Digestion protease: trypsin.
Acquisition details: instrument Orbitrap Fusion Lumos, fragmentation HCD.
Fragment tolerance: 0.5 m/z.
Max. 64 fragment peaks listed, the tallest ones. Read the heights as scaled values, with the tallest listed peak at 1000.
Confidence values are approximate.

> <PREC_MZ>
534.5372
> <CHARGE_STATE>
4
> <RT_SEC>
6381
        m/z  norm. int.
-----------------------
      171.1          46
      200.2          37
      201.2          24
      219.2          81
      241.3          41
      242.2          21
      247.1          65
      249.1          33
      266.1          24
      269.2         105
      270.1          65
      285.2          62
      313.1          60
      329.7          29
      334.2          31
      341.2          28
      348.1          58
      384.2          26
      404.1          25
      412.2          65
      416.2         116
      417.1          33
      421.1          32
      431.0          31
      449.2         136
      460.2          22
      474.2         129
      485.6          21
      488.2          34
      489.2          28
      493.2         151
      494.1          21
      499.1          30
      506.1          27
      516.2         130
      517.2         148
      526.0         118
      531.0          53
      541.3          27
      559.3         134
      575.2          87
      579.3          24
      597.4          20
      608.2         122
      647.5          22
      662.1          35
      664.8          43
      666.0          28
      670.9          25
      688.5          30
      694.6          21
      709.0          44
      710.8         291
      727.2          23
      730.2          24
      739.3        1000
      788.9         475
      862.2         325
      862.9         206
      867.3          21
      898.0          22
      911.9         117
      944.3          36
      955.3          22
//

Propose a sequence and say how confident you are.
  AAGLVFVGPELHHLDIFGDK, probability 0.99

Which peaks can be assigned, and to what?
b(3) = 200.2 | b(4) = 313.1 | b(5) = 412.2 | y(4)-NH3 = 449.2 | y(12)(3+) = 474.2 | y(13)(3+) = 493.2 | b(6) = 559.3 | y(15)(3+) = 575.2 | y(5) = 579.3 | y(12)(2+) = 710.8 | y(13)(2+) = 739.3 | y(14)(2+) = 788.9 | y(15)(2+) = 862.2 | y(16)(2+) = 911.9 | y(8) = 944.3

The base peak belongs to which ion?
m/z 739.3: y(13)(2+), the last 13 residues (GPELHHLDIFGDK), charge 2+.

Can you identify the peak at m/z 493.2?
The peak at m/z 493.2 belongs to y(13)(3+), i.e. the last 13 residues (GPELHHLDIFGDK), charge 3+.